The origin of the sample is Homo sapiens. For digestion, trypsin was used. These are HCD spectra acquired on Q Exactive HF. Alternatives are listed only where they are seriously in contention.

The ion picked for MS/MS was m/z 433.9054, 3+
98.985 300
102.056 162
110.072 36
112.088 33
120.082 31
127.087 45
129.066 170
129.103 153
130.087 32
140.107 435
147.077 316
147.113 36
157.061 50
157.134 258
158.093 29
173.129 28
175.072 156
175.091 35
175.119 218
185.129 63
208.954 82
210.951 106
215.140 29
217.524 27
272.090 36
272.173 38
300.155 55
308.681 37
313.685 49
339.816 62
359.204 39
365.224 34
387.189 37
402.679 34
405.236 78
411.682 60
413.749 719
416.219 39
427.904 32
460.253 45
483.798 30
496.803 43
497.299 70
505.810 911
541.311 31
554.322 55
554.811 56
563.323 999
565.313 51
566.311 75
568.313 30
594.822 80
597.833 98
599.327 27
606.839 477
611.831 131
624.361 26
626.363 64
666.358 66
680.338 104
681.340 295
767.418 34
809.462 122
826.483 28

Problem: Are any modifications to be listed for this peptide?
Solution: Yep: propionylation on K4.

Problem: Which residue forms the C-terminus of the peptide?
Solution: It is arginine (R).

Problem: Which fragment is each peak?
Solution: y1 +R = 175.119 | y3 +PS = 359.204 | y4 +T = 460.253 | y5++ +R = 308.681 | y6++ +I = 365.224 | y7 +P = 826.483 | y7++ = 413.749 | y8++ +K[Propionyl] = 505.810 | y9++ +D = 563.323 | y10++ +S = 606.839 | b2 +SS = 175.072 | y1-NH3 = 158.093 | y5-NH3 = 599.327 | y7-NH3 = 809.462 | y7-NH3++ = 405.236 | y8-H2O++ = 496.803 | y8-NH3++ = 497.299 | y9-H2O++ = 554.322 | y9-NH3++ = 554.811 | y10-H2O++ = 597.833 | b2-H2O = 157.061 | b3-H2O = 272.090 | a2 = 147.077 | prec-H2O+++ = 427.904 | int DK[Propionyl] = 300.155 | int SDK[Propionyl] = 387.189 | imm(R-NH3) = 112.088

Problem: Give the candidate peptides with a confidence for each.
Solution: SSDK[Propionyl]PIRTPSR
Confidence: 0.90

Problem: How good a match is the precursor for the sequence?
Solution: With a calculated m/z of 433.9054, the error comes to +0.1 ppm.